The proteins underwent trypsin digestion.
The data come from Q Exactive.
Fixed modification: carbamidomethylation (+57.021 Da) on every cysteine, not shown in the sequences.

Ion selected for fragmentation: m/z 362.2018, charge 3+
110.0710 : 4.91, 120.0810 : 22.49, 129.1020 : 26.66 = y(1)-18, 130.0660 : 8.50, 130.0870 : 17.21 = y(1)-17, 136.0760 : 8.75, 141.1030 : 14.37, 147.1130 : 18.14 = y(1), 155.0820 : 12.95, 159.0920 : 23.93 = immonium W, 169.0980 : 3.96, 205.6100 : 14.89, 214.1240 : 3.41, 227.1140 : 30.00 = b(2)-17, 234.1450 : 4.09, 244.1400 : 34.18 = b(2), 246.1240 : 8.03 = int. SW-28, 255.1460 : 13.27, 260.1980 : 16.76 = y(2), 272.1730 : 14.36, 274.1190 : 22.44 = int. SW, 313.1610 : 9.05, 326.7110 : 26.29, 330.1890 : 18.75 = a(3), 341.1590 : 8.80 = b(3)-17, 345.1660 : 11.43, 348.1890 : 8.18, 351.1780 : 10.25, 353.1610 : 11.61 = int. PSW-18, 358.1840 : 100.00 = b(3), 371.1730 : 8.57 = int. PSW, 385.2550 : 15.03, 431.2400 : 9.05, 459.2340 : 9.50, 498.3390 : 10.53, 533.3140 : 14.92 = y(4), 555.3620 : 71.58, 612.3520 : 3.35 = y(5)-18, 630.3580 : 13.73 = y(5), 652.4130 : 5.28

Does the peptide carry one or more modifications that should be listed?
Modifications to report: none.

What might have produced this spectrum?
SRNPPSWLK [very strong]

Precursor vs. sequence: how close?
Calculated m/z: 362.2015; error: +1.0 ppm.

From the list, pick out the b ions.
b2 and b3.

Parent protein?
40S ribosomal protein S13 (NCU03038, Q7SDH0), residues 19 to 27.

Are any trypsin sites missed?
1 left uncut: after R2.